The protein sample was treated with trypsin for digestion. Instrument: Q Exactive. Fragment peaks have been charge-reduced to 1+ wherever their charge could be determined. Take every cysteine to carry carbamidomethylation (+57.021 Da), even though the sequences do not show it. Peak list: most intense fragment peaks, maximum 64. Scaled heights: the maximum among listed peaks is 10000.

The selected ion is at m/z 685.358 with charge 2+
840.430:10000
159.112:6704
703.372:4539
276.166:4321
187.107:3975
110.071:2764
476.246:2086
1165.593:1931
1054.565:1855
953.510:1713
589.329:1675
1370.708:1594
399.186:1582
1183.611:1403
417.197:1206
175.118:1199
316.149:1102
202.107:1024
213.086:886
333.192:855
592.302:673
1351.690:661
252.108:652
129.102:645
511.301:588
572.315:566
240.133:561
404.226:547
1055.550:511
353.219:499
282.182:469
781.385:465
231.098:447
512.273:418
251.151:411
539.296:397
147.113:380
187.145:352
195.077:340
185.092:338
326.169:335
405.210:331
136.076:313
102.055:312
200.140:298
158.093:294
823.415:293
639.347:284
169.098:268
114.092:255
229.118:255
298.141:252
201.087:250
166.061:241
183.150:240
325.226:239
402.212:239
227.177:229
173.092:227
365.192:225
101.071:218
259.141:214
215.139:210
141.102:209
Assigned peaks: y1 +R 175.118; y2 +T 276.166; y3 +E 405.210; y4 +A 476.246; y5 +I 589.329; y6 +N 703.372; y7 +H 840.430; y8 +L 953.510; y9 +T 1054.565; y10 +E 1183.611; y10++ 592.302; b2 +SV 187.107; b3 +E 316.149; b4 +T 417.197; b7 +LHN 781.385; y1-NH3 158.093; y2-NH3 259.141; y10-H2O 1165.593; b2-H2O 169.098; b3-H2O 298.141; b4-H2O 399.186; b5-H2O 512.273; a2 159.112; internal AE-CO 173.092; internal TL-CO 187.145; internal AE 201.087; internal ET-H2O 213.086; internal TL 215.139; internal VE 229.118; internal ET 231.098; internal LH 251.151; internal HN 252.108; internal LHN 365.192; imm E 102.055; imm H 110.071
First choice: SVETLHNIAETR, probability 0.99
Mods: none
Formula: C57H96N18O21
Calculated mass: 1368.6997 Da
Order not fixed by the main ion series: S1-V2